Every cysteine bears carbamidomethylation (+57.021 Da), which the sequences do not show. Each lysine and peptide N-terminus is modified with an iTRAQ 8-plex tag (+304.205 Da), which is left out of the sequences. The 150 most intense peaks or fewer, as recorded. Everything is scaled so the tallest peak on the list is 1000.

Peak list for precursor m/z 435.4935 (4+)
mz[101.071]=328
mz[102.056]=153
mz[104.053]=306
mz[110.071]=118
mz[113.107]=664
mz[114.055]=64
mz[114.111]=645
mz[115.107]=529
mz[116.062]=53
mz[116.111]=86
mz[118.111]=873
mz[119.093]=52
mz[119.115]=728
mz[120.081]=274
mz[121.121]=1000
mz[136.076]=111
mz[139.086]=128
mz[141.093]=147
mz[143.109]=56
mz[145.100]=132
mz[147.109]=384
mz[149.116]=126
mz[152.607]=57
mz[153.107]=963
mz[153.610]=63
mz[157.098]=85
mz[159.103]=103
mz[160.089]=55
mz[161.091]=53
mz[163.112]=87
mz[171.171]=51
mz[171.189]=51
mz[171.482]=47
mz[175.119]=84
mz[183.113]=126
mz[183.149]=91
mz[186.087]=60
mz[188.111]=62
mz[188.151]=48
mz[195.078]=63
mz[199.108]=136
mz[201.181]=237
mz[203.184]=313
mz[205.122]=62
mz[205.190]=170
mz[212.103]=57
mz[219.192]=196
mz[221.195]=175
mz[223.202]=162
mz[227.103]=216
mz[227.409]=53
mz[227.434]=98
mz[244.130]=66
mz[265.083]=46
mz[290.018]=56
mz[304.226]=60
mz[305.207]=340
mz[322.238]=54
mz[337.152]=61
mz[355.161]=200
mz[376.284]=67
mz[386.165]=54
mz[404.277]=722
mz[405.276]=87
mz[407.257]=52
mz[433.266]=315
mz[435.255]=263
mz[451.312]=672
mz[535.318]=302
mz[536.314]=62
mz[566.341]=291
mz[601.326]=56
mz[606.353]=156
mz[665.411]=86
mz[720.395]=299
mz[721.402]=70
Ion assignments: 451.312 y1, 566.341 y2, 665.411 y3, 404.277 b1, 535.318 b2, 606.353 b3, 720.395 b4, 376.284 a1, 355.161 internal-PEQ, 101.071 Imm-Q, 102.056 Imm-E, 104.053 Imm-M, 113.107 reporter, 114.111 reporter, 115.107 reporter, 116.111 reporter, 118.111 reporter, 119.115 reporter, 121.121 reporter, 405.276 b1 M+1, 721.402 b4 M+1
Peptide call: VMANPEQVDK (0.99)
Mods: only the fixed ones | Chemical formula: C61[13C]14H127N19[15N]2O23S | Precursor mass error: -5.5 ppm | Share of listed intensity explained: 54% | Backbone bonds with an ion: 7 of 9 | Taxon: Capra hircus | Residues whose order the peaks leave open: P5-Q7

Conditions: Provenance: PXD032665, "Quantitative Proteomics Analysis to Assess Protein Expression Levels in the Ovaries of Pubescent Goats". The sample was obtained from Capra hircus. Sample conditions: strain: Anhui white goat; material: ovary; itraq mix: prepubertal and pubertal ovaries. Proteins were proteolysed with trypsin. MS used: Q Exactive HF.